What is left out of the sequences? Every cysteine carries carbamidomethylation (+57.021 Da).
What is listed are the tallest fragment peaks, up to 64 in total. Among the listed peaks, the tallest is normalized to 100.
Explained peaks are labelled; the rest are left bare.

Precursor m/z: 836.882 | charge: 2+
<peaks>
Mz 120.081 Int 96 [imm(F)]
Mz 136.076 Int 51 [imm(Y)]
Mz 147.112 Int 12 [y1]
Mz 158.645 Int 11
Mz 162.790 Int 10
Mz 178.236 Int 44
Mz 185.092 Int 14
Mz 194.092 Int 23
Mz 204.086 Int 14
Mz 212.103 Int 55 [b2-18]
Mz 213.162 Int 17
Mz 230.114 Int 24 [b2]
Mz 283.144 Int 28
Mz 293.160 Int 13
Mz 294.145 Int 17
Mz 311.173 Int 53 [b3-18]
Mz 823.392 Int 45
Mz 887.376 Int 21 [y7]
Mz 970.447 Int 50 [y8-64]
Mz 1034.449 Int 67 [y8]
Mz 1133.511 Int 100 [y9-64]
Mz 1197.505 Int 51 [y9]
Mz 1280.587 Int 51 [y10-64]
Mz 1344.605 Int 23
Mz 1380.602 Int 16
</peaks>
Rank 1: QTVFYFDDYM(+15.99)TVK
Chance of being right: 0.99
Mods: oxidation on M10
Calculated monoisotopic mass: 1671.7491 Da
Explained intensity: 70%
Bond coverage: 5 of 12
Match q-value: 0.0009
Precursor neutral mass: 1671.749 Da

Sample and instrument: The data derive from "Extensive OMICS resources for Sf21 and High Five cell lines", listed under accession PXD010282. Species listed for the study: Spodoptera frugiperda and Trichoplusia ni. Recorded for this sample: strain: High Five; material: cells; extract: tryptic peptides, high pH reversed-phase prefractionated; method: MaxQuant Andromeda peak list, HCD FTMS. Digestion: trypsin. Where isotope peaks gave a fragment's charge, it was converted to its singly charged m/z.